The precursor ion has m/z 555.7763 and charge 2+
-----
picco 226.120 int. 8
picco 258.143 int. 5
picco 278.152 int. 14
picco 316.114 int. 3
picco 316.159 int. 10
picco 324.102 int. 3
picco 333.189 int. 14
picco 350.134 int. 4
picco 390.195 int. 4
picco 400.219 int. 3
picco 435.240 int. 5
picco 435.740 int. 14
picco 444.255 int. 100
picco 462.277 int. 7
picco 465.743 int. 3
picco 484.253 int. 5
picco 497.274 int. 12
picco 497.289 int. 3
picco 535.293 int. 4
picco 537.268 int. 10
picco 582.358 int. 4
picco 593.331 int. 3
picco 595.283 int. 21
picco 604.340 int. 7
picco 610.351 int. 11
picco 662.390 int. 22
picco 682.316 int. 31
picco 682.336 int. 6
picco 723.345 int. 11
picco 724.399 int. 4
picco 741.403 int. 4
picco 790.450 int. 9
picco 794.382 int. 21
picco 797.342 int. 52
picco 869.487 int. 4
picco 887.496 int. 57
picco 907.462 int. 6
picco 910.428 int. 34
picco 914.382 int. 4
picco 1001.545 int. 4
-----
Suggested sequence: SLIDSFDTGR - 99%
PTMs: none
Formula: C47H75N13O18
Explained intensity: 30%
Bond coverage: 5 of 9
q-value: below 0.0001
Precursor neutral mass: 1109.538 Da
Residues the ladder does not order: S1-L2, F6-D7, T8-R10
Peak labels: y3-NH3 at 316.159, y3 at 333.189, DSF internal at 350.134, y5 at 595.283, y6 at 682.316, y7 at 797.342, y8 at 910.428

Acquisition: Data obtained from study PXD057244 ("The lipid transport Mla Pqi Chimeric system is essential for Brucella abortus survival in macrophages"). organism=Brucella abortus. Sample details: material: cell lysate; extract: Strep-tag affinity pull-down of MpcA (MagStrep XT beads). Proteolysis was carried out with trypsin. MS instrument: timsTOF Pro.